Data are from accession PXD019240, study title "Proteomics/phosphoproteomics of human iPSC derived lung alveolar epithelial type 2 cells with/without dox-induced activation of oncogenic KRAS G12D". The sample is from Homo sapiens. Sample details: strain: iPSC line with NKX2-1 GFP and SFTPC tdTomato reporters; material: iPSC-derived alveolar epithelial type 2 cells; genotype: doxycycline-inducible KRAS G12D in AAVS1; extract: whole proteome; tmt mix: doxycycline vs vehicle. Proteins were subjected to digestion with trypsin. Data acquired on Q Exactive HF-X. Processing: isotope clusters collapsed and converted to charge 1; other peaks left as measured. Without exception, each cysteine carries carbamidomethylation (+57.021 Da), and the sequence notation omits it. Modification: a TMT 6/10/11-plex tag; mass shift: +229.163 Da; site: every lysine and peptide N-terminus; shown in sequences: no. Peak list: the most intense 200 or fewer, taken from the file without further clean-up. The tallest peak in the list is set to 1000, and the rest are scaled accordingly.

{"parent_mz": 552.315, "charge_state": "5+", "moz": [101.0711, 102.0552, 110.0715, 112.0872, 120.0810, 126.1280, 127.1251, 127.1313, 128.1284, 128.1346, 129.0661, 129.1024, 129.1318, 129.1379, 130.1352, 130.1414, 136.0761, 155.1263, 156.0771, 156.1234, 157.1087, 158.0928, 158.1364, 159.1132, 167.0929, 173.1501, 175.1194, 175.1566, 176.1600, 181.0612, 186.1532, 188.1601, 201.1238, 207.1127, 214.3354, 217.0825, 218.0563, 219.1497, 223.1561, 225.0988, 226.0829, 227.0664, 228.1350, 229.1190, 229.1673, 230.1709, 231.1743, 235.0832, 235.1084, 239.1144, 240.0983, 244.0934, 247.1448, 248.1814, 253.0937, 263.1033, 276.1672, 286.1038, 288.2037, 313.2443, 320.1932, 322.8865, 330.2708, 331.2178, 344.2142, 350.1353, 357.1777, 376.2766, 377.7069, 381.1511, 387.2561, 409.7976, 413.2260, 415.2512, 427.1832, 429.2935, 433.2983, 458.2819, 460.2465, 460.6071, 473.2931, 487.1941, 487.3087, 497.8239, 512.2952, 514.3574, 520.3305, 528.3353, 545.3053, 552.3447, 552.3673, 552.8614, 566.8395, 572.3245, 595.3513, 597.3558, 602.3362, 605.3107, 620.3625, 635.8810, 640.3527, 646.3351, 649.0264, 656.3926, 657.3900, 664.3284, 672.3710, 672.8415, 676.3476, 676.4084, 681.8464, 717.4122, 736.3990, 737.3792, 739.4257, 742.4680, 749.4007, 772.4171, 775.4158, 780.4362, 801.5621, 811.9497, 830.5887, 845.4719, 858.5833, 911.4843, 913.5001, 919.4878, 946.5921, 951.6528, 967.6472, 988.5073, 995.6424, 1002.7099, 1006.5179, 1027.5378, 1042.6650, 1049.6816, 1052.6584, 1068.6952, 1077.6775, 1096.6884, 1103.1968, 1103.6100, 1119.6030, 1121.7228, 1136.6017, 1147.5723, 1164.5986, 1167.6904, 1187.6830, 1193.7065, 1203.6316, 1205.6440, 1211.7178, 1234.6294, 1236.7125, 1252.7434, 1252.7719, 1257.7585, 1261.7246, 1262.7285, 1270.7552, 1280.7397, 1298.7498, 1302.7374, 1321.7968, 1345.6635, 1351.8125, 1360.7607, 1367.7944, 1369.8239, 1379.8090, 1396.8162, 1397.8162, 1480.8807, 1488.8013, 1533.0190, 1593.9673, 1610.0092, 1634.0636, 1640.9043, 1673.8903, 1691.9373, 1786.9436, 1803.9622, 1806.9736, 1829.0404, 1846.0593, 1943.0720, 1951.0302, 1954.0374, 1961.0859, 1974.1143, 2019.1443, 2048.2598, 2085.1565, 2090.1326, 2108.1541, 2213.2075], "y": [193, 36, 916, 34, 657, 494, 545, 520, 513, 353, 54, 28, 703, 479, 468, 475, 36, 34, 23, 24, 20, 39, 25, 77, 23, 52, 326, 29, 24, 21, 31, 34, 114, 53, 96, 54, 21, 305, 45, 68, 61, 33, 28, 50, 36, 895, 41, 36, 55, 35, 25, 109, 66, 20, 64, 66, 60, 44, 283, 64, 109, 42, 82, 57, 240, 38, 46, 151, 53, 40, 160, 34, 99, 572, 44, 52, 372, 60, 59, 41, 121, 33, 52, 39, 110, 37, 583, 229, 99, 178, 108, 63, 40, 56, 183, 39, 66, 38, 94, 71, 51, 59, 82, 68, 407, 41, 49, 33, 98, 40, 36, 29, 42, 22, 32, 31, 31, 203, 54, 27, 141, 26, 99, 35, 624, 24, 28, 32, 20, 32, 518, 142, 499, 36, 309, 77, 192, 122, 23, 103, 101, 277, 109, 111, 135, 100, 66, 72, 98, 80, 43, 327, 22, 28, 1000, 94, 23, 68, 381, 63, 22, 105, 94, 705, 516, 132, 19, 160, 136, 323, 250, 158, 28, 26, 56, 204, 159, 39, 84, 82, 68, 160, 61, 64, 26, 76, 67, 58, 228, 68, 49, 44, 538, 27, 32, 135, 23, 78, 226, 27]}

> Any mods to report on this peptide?
No, none.

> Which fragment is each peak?
m/z 110.0715: immonium H
m/z 230.1709: cleaved tag
m/z 129.1318: tag reporter
m/z 415.2512: b2
m/z 127.1251: tag reporter
m/z 127.1313: tag reporter
m/z 128.1284: tag reporter
m/z 126.1280: tag reporter
m/z 129.1379: tag reporter
m/z 130.1414: tag reporter
m/z 130.1352: tag reporter
m/z 1252.7719: y9
m/z 128.1346: tag reporter
m/z 175.1194: y1
m/z 1096.6884: y7
m/z 1367.7944: y10
m/z 344.2142: b1
m/z 528.3353: b3
m/z 1480.8807: y11
m/z 101.0711: immonium Q
m/z 387.2561: a2
m/z 512.2952: y4
m/z 413.2260: y3
m/z 1164.5986: b8
m/z 1593.9673: y12
m/z 1027.5378: b7
m/z 1147.5723: b8-NH3
m/z 656.3926: b4
m/z 1136.6017: a8
m/z 247.1448: y6^3
m/z 276.1672: y2
m/z 640.3527: y5
m/z 231.1743: cleaved tag 13C
m/z 381.1511: ENH internal
m/z 158.0928: y1-NH3
m/z 514.3574: GVK internal
m/z 102.0552: immonium E
m/z 112.0872: immonium R-NH3
m/z 2019.1443: b14
m/z 739.4257: y6
m/z 913.5001: b6
m/z 1974.1143: y15
m/z 2213.2075: y17-NH3
m/z 2085.1565: y16-NH3
m/z 157.1087: y1-H2O

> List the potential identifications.
1. NALQQENHIIDGVKVQVHTR	99%